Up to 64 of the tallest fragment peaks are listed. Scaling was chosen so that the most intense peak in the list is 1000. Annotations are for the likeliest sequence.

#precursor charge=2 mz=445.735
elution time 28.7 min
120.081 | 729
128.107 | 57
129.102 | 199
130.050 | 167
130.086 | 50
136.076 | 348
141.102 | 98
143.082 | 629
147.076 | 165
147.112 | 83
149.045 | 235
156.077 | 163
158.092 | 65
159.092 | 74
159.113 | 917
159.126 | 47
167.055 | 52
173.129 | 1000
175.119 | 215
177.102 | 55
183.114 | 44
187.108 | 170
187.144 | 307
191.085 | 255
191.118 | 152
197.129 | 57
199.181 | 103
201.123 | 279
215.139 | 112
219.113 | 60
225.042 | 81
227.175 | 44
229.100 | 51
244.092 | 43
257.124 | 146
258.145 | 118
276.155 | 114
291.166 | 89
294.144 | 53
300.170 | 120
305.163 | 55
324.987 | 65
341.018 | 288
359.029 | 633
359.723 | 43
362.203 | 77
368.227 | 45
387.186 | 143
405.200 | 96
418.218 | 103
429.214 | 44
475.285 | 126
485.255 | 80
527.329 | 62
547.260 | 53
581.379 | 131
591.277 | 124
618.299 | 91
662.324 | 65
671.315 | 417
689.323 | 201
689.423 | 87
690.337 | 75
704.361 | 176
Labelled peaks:
ion	m/z
y1-H2O	129.10
y1-NH3	130.09
y1	147.11
immonium W	159.09
a2	159.11
b2	187.11
y2-H2O	258.15
y2	276.16
y3-H2O	387.19
y3	405.20
y4	591.28
y5	704.36
First choice: SVLWEEK 85%
Formula: C41H63N9O13; Matched intensity: 21%; Cleavages seen: 5 of 6; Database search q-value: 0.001; Taxon: Mus musculus; Precursor neutral mass: 889.455 Da; Termini: one end was not made by the enzyme; Order taken from the database: S1-V2

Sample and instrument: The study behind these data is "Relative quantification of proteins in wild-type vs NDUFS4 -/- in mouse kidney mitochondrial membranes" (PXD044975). Material from Mus musculus was analysed. Recorded for this sample: material: kidney mitochondrial membranes; genotype: wild type; health: healthy; time: age 4-5 weeks. Enzymatic digestion was performed using trypsin. Instrument used: Q Exactive HF. Fragmentation used: HCD.